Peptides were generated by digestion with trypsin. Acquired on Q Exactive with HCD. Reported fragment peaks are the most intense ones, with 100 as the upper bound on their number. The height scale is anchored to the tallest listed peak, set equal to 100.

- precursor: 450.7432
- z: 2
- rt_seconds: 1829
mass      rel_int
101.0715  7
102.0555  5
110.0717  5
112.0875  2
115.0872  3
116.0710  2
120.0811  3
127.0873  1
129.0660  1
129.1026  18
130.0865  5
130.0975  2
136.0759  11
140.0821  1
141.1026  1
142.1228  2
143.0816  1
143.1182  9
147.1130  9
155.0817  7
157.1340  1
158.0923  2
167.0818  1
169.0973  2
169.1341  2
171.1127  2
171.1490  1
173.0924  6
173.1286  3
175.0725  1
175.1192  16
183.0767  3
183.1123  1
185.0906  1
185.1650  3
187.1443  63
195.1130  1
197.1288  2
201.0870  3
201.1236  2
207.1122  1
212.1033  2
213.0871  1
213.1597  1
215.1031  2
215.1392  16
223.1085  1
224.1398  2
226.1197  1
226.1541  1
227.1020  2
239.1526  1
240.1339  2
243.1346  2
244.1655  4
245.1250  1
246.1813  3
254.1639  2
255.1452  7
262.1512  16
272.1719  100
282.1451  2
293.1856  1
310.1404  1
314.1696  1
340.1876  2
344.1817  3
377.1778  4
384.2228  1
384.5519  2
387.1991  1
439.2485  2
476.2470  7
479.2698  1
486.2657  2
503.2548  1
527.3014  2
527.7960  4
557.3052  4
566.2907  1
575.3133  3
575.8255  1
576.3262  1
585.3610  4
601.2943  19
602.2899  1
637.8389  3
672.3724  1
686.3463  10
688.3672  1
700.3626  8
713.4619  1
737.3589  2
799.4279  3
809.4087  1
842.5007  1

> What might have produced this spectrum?
1) TLEAVDPR: 99%

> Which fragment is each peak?
- imm E, 102.0555
- imm R-NH3, 112.0875
- int. AV-CO, 143.1182
- y1-NH3, 158.0923
- int. AV, 171.1127
- int. EA-CO, 173.0924
- y1, 175.1192
- int. EA-H2O, 183.0767
- int. DP-CO, 185.0906
- a2, 187.1443
- b2-H2O, 197.1288
- int. EA, 201.0870
- int. DP, 213.0871
- int. VD, 215.1031
- b2, 215.1392
- int. LE, 243.1346
- y2-H2O, 254.1639
- y2-NH3, 255.1452
- y2, 272.1719
- int. LEA, 314.1696
- b3, 344.1817
- y3, 387.1991
- y4, 486.2657
- y5, 557.3052
- y6, 686.3463
- y7, 799.4279

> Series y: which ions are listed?
y1, y2, y3, y4, y5, y6 and y7.

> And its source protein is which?
Vesicle-fusing ATPase 2 (Nsf2, P54351), residues 158 to 165.